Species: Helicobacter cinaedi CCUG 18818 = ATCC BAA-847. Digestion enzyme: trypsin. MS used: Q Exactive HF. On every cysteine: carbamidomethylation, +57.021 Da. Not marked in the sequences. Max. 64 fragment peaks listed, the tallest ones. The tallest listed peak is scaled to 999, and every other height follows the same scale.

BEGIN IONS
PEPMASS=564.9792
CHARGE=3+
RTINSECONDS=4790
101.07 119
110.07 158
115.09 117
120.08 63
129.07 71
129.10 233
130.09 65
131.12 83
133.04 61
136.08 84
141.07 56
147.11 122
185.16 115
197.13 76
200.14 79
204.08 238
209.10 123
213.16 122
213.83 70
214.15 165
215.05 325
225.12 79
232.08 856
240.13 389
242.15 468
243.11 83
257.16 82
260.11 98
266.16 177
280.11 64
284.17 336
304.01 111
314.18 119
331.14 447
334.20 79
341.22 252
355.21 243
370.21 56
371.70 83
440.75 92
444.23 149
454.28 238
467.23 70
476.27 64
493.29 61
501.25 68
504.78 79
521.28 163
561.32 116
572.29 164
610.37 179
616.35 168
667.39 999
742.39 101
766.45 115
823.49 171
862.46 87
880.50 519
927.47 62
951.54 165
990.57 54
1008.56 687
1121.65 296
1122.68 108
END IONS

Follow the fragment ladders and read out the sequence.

Precursor (3+) at m/z 564.9792: neutral mass 1691.916 Da.

We read the y series from the C-terminus, starting from water plus a proton (19.018):
y1 147.11: +128.09 = K
y2 284.17: +137.06 = H
y3 355.21: +71.04 = A
y4 454.28: +99.07 = V
y? 610.37: +156.09 = a gap that may be R, or G + V (this step gives no order)
y? 667.39: +57.02 = G
y? 766.45: +99.06 = V
y? 823.49: +57.04 = G
y? 880.50: +57.01 = G
y? 951.54: +71.04 = A
y? 1008.56: +57.02 = G
y? 1121.65: +113.09 = L/I
Whole peptide (MH+) minus the last y ion: 571.27 = an unassigned stretch

b series from the N-terminal end, starting value H+ (1.007):
b2 232.08: +231.07 = a gap that may be A + C(+57.02) (this step gives no order)
b3 331.14: +99.06 = V
b4 444.23: +113.09 = L/I
b5 572.29: +128.06 = Q
b7 742.39: +170.10 = a gap that may be A + V, or G + L/I (this step gives no order)
b? 927.47: +185.08 = a gap that may be A + N, or G + Q (this step gives no order)

Together the steps give <231.07>VLQLGAGGVG<156.09>VAHK, with each open stretch written as its mass. L = Leu or Ile.

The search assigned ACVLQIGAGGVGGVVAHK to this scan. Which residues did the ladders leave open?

231.07: AC(+57.02), 231.068 by calculation
156.09: GV, 156.090 by calculation
Its calculated mass is 1691.914 Da, and the precursor gives 1691.916.

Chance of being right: 99%
Assignments: 101.07 -> imm. Q, 110.07 -> imm. H, 129.07 -> int(GA), 129.10 -> y1-H2O, 130.09 -> y1-NH3, 133.04 -> imm. C(cam), 147.11 -> y1, 185.16 -> int(VL-CO), 204.08 -> a2, 209.10 -> int(AH), 213.16 -> int(VL), 214.15 -> int(LQ-CO), 232.08 -> b2, 242.15 -> int(LQ), 243.11 -> int(GAGG), 260.11 -> int(CV), 266.16 -> y2-H2O, 284.17 -> y2, 331.14 -> b3, 334.20 -> y7++, 341.22 -> int(VLQ), 355.21 -> y3, 370.21 -> int(QIGA), 440.75 -> y10++, 444.23 -> b4, 454.28 -> y4, 476.27 -> y11++, 501.25 -> int(CVLQ), 504.78 -> y12++, 561.32 -> y13++, 572.29 -> b5, 610.37 -> y6, 667.39 -> y7, 742.39 -> b7, 766.45 -> y8, 823.49 -> y9, 880.50 -> y10, 927.47 -> b10, 951.54 -> y11, 1008.56 -> y12, 1121.65 -> y13